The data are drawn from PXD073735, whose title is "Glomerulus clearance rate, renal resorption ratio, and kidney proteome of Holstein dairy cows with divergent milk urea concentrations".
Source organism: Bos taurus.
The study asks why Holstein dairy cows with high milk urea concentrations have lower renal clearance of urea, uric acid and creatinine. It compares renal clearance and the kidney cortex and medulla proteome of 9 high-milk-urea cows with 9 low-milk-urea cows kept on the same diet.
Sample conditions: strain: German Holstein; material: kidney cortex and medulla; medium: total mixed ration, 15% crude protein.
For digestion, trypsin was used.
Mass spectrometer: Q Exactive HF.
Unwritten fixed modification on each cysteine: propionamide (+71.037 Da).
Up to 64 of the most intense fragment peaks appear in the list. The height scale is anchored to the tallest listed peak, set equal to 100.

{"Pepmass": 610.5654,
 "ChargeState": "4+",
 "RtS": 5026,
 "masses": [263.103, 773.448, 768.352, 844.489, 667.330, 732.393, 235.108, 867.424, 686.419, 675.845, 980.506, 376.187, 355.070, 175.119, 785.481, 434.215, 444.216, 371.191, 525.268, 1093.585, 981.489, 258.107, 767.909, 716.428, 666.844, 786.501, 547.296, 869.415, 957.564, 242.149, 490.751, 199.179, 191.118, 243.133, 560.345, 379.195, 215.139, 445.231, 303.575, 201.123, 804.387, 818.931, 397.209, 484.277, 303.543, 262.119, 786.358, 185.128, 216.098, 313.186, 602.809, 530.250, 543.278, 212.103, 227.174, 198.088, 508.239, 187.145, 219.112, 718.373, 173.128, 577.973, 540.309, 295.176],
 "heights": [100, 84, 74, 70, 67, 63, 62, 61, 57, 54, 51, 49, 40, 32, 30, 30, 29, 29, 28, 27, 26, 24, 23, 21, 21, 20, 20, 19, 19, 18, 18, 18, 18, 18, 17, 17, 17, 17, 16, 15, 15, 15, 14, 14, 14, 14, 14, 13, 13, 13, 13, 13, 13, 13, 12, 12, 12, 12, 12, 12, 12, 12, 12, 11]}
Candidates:
1. QALTEFNTAIQEIIVTHW[+31.9898]HR	0.85
PTMs: dioxidation on W18
Formula: C109H167N31O33
Theoretical neutral mass: 2438.2343 Da
Share of listed intensity explained: 41%
From protein: Endoribonuclease LACTB2 (LACTB2, Q1LZ83)
Protein positions: 61-80
Taxon: Bos taurus
Measured neutral mass: 2438.232 Da
Order not shown by the fragments: Q1-L3, T4-E5, F6-N7, Q11-E12, T16-H17, W18-H19
Fragment assignments: y1+ at 175.12, b3-H2O+ at 295.18, b3+ at 313.19, IQE internal at 371.19, b4-NH3+ at 397.21, y6++ at 434.22, IQEI internal at 484.28, y7++ at 490.75, b5-H2O+ at 525.27, y3+ at 530.25, b5+ at 543.28, y8++ at 547.30, y9-H2O++ at 602.81, y10-H2O++ at 666.84, y10-NH3++ at 667.33, y10++ at 675.85, y11++ at 732.39, y12++ at 767.91, y5+ at 768.35, b7+ at 804.39, y6+ at 867.42, y7+ at 980.51, y8+ at 1093.59